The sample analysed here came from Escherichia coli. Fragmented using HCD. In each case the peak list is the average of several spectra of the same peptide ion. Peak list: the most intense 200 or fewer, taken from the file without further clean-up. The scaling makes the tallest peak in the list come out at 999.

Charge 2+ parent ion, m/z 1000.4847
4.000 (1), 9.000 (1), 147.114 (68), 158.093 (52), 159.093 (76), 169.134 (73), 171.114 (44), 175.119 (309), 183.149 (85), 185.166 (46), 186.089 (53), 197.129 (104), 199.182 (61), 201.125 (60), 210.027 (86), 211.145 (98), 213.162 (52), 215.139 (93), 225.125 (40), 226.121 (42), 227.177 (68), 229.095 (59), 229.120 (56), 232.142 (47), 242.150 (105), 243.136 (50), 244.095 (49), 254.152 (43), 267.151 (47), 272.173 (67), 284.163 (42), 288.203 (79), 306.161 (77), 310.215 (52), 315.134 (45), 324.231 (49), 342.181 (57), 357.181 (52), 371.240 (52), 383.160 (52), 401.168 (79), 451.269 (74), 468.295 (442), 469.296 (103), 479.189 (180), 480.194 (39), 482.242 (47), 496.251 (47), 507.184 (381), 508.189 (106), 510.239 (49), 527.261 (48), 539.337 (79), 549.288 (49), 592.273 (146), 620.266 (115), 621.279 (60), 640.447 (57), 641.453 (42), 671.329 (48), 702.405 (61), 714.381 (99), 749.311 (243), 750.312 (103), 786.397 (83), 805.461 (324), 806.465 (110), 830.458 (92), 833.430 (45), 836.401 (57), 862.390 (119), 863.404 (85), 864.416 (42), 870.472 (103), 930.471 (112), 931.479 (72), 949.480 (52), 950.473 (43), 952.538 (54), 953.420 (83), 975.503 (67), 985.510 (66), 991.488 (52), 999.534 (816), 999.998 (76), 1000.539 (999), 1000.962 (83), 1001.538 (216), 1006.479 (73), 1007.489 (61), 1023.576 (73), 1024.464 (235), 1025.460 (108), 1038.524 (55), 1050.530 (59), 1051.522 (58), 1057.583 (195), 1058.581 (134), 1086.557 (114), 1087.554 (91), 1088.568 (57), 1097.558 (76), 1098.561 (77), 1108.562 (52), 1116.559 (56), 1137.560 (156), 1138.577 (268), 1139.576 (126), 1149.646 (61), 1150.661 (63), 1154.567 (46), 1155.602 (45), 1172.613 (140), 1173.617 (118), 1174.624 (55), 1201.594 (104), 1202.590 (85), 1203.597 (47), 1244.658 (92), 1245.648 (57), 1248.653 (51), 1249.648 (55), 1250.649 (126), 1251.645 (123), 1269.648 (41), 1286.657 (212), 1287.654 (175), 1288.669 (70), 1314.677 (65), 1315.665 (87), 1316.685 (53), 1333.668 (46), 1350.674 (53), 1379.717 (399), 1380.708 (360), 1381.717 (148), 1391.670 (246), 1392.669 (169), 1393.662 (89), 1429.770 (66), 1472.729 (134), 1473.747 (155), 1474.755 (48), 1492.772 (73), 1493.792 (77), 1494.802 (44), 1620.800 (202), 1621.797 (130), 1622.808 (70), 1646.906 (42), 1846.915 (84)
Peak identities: 175.12 [y1 +R] | 371.24 [y3 +PV] | 468.30 [y4 +P] | 539.34 [y5 +A] | 702.41 [y6 +Y] | 830.46 [y7 +Q] | 1057.58 [y10 +GGI] | 1172.61 [y11 +N(deam)] | 1286.66 [y12 +N] | 1472.73 [y13 +W] | 186.09 [b2 +GQ] | 451.27 [y4-NH3] | 1155.60 [y11-NH3] | 1269.65 [y12-NH3] | 510.24 [b5-H2O] | 158.09 [a2] | 991.49 [prec-H2O²⁺] | 159.09 [immonium W] | 469.30 [y4 iso1] | 1058.58 [y10 iso1] | 1173.62 [y11 iso1] | 1174.62 [y11 iso2] | 1287.65 [y12 iso1] | 1288.67 [y12 iso2] | 1473.75 [y13 iso1] | 1474.76 [y13 iso2]
Potential peptides:
1) GQNN(deam)LWNN(deam)GGIQYAPPVR, about even, 60%
2) GQN(deam)NLWNN(deam)GGIQYAPPVR, less likely, 30%
3) GQNNLWN(deam)N(deam)GGIQYAPPVR, less likely, 10%
These differ only in where the modification sits.
From protein: Putative amino-acid ABC transporter-binding protein YhdW (yhdW, P45766) | Species: Escherichia coli